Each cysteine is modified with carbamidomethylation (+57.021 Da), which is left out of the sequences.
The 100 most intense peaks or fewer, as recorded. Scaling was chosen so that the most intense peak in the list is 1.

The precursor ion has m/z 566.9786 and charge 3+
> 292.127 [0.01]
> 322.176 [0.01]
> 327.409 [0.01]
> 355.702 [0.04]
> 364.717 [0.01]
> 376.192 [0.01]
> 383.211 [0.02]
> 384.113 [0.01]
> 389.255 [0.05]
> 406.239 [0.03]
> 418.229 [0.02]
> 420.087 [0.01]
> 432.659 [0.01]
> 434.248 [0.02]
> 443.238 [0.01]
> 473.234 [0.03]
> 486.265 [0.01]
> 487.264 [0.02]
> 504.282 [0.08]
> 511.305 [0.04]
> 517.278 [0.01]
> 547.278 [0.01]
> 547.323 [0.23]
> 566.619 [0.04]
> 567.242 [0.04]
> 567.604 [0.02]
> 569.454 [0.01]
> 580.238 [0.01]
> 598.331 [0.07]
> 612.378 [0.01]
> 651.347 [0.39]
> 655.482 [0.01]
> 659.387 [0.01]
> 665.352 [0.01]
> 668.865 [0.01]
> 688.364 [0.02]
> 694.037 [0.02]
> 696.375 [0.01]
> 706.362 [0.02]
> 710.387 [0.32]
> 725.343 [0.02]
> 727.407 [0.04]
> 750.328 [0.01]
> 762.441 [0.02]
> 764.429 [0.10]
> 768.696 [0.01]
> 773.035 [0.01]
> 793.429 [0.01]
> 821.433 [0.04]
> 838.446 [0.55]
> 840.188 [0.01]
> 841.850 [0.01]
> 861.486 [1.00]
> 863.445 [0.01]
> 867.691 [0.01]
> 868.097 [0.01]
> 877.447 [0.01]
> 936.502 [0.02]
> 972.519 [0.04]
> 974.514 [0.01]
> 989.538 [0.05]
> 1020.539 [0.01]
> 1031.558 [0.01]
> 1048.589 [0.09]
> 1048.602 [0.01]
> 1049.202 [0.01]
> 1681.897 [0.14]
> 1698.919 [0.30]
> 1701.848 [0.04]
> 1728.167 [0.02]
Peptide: KYAALYQPLFDK[+86.0368]R 90%
Modifications: hydroxyisobutyrylation on K12
Molecular formula: C81H123N19O21
Calculated mass: 1697.9141 Da
Error: -0.1 ppm
Matched intensity: 79%
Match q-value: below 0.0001
Protein match: Nucleosome assembly protein 1-like 4 (Nap1l4, Q78ZA7)
Neutral mass: 1697.914 Da
Labelled peaks:
292.127: YQ internal
355.702: b6++
389.255: y2+
434.248: b4+
486.265: y3-H2O+
504.282: y3+
547.323: b5+
598.331: b10++
651.347: y4+
668.865: y10++
710.387: b6+
764.429: y5+
821.433: b7-NH3+
838.446: b7+
861.486: y6+
972.519: y7-NH3+
989.538: y7+
1031.558: b9-NH3+
1048.589: b9+
1698.919: precursor+

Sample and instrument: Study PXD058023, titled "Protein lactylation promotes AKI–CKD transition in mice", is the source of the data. Biological source: Mus musculus. Experimental condition: material: kidney. Digestion was done with trypsin. Tandem mass spectra were obtained on timsTOF Pro. Fragment m/z values are singly charged equivalents where a charge could be assigned, and as recorded otherwise.